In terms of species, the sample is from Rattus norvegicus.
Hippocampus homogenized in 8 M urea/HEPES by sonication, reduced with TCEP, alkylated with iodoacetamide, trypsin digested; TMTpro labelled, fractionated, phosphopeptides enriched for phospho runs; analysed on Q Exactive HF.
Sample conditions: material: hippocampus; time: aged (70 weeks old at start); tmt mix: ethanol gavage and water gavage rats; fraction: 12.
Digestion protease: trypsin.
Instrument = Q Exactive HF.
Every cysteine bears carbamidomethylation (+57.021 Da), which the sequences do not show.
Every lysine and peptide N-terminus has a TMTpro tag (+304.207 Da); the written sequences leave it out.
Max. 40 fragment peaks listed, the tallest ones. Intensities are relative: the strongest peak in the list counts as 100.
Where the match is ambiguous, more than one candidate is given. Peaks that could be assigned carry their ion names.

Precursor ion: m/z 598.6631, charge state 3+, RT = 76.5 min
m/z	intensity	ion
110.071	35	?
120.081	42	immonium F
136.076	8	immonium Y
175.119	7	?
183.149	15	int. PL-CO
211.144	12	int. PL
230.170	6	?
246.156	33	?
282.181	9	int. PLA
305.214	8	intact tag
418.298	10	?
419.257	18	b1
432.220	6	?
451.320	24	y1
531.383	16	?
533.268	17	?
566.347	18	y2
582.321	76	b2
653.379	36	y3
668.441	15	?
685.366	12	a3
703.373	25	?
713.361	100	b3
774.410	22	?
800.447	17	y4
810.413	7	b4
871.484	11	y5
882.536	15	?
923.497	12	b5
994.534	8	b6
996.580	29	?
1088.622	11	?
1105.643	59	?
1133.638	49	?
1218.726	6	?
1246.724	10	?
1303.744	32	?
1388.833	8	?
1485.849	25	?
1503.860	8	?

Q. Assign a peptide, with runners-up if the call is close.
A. NYMPLAFSDK
P(correct): 0.99
Runners-up: none close
Further peaks fit a co-eluting peptide: ILHVDNHIGISIAGLTADAR, charge 4, m/z 598.34; its peaks: y1 175.119, y2 246.156, y4 432.220, b2 531.383, y5 533.268, b3 668.441, y7 703.373, y8 774.410, b5 882.536, b6 996.580, b7 1133.638, b8 1246.724, b9 1303.744, b11 1503.860